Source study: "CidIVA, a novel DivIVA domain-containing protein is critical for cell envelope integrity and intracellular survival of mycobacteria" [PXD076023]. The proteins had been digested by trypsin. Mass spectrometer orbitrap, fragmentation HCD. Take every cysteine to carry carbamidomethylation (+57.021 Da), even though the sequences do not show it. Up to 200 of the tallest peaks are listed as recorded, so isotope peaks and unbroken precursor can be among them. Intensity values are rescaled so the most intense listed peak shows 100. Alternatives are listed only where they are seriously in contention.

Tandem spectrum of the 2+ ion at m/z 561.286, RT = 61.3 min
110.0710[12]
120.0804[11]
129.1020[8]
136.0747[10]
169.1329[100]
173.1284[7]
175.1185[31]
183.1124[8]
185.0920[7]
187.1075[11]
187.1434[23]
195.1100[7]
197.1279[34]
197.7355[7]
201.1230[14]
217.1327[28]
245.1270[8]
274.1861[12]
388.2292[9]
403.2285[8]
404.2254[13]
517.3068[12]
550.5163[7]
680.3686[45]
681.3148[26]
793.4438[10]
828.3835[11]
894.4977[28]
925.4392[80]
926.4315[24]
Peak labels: F immonium = 120.0804, Y immonium = 136.0747, a2 = 169.1329, y1 = 175.1185, b2 = 197.1279, int. PF-CO = 217.1327, int. PF = 245.1270, y2 = 274.1861, y3 = 403.2285, y5 = 681.3148, y6 = 828.3835, y7 = 925.4392
Plausible peptides: {"PVPFYDEVR": "secure, 99%"}
Calculated mass: 1120.5553 Da; Share of listed intensity explained: 59%; Backbone bonds with an ion: 6 of 8; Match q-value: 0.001; Cleavage: one end was not made by the enzyme; Residues whose order the peaks leave open: P1-V2, Y5-D6